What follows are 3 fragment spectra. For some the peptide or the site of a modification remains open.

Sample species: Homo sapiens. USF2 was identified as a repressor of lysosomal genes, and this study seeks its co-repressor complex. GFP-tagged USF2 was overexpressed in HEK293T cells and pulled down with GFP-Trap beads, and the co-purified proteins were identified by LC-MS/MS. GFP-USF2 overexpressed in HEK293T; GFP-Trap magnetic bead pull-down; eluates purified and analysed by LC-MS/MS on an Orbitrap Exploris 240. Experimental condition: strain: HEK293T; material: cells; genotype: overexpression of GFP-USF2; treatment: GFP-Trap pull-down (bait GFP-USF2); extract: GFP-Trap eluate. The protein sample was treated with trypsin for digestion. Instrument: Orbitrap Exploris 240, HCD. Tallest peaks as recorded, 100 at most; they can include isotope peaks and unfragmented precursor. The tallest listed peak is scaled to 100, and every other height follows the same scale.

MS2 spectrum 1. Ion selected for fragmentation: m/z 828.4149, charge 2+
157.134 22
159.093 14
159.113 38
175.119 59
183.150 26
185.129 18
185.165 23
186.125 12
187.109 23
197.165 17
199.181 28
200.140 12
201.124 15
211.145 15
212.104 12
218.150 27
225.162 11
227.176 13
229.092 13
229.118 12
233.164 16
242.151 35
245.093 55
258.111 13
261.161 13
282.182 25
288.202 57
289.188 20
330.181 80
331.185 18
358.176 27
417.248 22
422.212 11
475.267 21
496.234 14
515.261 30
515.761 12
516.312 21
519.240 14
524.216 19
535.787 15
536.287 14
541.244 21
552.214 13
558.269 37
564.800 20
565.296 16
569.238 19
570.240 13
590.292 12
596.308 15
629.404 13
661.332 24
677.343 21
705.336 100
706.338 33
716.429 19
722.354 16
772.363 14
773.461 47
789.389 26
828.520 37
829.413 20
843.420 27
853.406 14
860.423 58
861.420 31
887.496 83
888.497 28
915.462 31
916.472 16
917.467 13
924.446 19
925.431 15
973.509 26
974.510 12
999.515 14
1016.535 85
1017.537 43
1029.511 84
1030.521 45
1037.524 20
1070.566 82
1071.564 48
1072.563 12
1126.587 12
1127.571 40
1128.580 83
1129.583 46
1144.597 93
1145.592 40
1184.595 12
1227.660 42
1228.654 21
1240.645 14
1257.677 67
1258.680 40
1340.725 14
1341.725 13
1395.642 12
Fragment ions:
- immonium W, 159.093
- y2-H2O, 200.140
- y2-NH3, 201.124
- y2, 218.150
- b2, 245.093
- int PLA, 282.182
- y3, 289.188
- a3, 330.181
- a3 isotope, 331.185
- b3, 358.176
- y4, 475.267
- y10^2, 535.787
- y10^2 isotope, 536.287
- b5-NH3, 569.238
- b5-NH3 isotope, 570.240
- y5, 590.292
- int PLAQAD, 596.308
- y6, 661.332
- y7-NH3, 772.363
- y7, 789.389
- y8, 860.423
- y8 isotope, 861.420
- y9, 973.509
- y9 isotope, 974.510
- y10, 1070.566
- y10 isotope, 1071.564
- y10 2nd isotope, 1072.563
- y11, 1184.595
Peptide candidates:
#1 N[-17.0265]FINNPLAQADWAAK - moderate

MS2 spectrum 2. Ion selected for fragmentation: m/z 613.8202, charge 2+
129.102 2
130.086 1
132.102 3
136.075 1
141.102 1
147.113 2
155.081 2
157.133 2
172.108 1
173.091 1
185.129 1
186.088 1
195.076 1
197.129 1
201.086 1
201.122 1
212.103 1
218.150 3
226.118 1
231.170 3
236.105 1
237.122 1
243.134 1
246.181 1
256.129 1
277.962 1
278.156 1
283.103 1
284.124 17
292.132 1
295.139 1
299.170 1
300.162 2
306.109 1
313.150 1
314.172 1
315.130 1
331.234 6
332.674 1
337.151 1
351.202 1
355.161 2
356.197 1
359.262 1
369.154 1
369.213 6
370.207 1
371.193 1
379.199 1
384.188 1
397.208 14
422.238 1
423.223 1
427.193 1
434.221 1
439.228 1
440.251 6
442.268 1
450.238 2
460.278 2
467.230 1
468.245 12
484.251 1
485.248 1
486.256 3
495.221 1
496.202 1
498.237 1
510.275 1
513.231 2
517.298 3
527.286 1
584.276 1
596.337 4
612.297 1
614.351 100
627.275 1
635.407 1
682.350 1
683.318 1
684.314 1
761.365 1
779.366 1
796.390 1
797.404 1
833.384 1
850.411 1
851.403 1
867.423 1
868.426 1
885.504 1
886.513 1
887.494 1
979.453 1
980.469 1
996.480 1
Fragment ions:
- y1, 132.102
- a2, 157.133
- b2, 185.129
- y2, 231.170
- b4, 370.207
- b5-NH3, 467.230
- b5, 484.251
- y5-H2O, 527.286
- b7, 682.350
- b8-NH3, 779.366
- b8, 796.390
- b9-NH3, 850.411
- b9, 867.423
- b9 isotope, 868.426
- b10-NH3, 979.453
- b10, 996.480
Peptide candidates:
#1 ALGQNPTNAEVL - strong
Modifications: none; Bond coverage: 8 of 11

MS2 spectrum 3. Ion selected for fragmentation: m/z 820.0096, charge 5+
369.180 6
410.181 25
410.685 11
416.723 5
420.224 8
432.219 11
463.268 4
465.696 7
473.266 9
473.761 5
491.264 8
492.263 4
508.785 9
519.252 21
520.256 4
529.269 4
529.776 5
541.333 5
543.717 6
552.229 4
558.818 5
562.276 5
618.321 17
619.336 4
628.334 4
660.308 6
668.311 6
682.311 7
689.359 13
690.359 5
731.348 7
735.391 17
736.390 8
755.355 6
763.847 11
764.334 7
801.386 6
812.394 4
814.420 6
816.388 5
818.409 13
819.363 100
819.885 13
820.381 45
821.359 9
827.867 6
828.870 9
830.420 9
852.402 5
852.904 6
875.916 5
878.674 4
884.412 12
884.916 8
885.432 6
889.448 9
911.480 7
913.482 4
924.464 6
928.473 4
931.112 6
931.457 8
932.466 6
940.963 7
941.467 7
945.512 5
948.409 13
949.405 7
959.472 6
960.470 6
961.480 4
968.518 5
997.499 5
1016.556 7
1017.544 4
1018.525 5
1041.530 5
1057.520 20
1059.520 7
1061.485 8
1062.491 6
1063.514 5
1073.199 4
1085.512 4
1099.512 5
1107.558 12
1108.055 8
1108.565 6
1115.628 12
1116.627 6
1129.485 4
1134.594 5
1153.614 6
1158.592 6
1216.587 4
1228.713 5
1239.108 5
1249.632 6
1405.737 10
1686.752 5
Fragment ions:
- y6^2, 410.181
- y6^2 isotope, 410.685
- y7-H2O^2, 465.696
- b9-NH3^2, 543.717
- b9^2, 552.229
- y4, 562.276
- b11^2, 682.311
- b12^2, 763.847
- b13^2, 827.867
- b14-NH3^2, 875.916
- b14^2, 884.412
- b14^2 isotope, 884.916
- y15-NH3^2, 913.482
- b15^2, 940.963
- b15^2 isotope, 941.467
- y7, 948.409
- y7 isotope, 949.405
- b16-H2O^2, 960.470
- y18-H2O^2, 1041.530
- y8, 1061.485
- y8 isotope, 1062.491
- y20^2, 1107.558
- y20^2 isotope, 1108.055
- y20^2 2nd isotope, 1108.565
Peptide candidates:
#1 QAKDEC[+57.0215]SFHIFYQLLGGAGEQLKADLLLEPC[+57.0215]SHYR at M+2 - strong
Modifications: carbamidomethylation on C6 and carbamidomethylation on C31; Bond coverage: 10 of 34